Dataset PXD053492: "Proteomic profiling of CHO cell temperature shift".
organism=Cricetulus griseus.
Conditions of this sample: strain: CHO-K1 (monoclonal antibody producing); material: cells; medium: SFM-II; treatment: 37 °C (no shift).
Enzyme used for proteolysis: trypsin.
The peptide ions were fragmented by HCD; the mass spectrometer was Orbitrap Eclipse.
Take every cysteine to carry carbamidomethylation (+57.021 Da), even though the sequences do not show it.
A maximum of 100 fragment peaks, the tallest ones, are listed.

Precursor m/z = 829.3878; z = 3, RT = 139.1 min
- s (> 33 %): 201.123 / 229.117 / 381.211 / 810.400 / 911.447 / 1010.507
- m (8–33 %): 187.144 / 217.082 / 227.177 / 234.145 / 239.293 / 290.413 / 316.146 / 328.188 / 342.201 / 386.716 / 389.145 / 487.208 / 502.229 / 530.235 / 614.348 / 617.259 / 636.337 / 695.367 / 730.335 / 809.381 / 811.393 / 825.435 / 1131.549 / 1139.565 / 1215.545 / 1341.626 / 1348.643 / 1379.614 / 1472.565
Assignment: DLLSDWLDSTGGSEVTDNSIFSK
Estimated confidence: probable
Error: -3.2 ppm; Explained intensity: 70%; Bond coverage: 10 of 22; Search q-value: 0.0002; Order taken from the database: D1-L2, S4-W6, L7-S13, N18-I20, S22-K23
Peak assignments: 201.123 a2, 911.447 y8, 229.117 b2, 1010.507 y9, 381.211 y3, 810.400 y7, 234.145 y2, 342.201 b3, 695.367 y6, 730.335 b6, 1139.565 y10, 389.145 int(SDW), 502.229 int(LSDW), 217.082 int(SE)